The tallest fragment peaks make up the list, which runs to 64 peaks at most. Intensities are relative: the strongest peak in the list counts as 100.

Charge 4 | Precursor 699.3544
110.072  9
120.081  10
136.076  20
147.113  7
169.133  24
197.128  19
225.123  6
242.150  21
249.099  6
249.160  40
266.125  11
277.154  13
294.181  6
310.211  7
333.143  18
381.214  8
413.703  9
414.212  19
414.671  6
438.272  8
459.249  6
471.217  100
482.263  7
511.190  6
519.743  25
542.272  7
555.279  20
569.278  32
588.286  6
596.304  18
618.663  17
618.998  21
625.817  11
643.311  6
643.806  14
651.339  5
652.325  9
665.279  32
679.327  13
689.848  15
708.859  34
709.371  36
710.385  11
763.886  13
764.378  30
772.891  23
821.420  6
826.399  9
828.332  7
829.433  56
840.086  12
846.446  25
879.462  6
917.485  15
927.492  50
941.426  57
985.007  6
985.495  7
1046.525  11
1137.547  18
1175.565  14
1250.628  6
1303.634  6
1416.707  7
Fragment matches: imm(H) at 110.07, imm(F) at 120.08, imm(Y) at 136.08, y1 at 147.11, int PV-CO at 169.13, int PV at 197.13, int IQ at 242.15, a2 at 249.16, int HQ at 266.13, b2 at 277.15, y2 at 294.18, int PVI at 310.21, y3 at 381.21, b6²⁺ at 413.70, b3 at 414.21, int PVIQ at 438.27, y8²⁺ at 459.25, b7²⁺ at 471.22, y4 at 482.26, b8²⁺ at 519.74, b4 at 542.27, b9²⁺ at 569.28, y10²⁺ at 588.29, y5 at 596.30, y16³⁺ at 618.66, y16³⁺ iso1 at 619.00, b10²⁺ at 625.82, y11-H2O²⁺ at 643.31, y11-NH3²⁺ at 643.81, a5 at 651.34, b5 at 679.33, b11²⁺ at 689.85, y12²⁺ at 708.86, y13-H2O²⁺ at 763.89, y13-NH3²⁺ at 764.38, y13²⁺ at 772.89, b6 at 826.40, y14²⁺ at 829.43, y21³⁺ at 840.09, y7 at 846.45, y8 at 917.49, y16²⁺ at 927.49, b7 at 941.43, y17²⁺ at 985.01, y9 at 1046.53, b9 at 1137.55, y10 at 1175.57, b10 at 1250.63, y11 at 1303.63, y12 at 1416.71
Candidate peptides:
#1 IYHQHFDPVIQLQEEAHLNTSFK | 0.99
Error: +0.4 ppm | Intensity explained: 84% | Protein match: MOB kinase activator 1B (MOB1B, Q7L9L4) | Neutral mass: 2793.388 Da

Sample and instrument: The sample originates from Homo sapiens. The spectra were recorded with HCD fragmentation.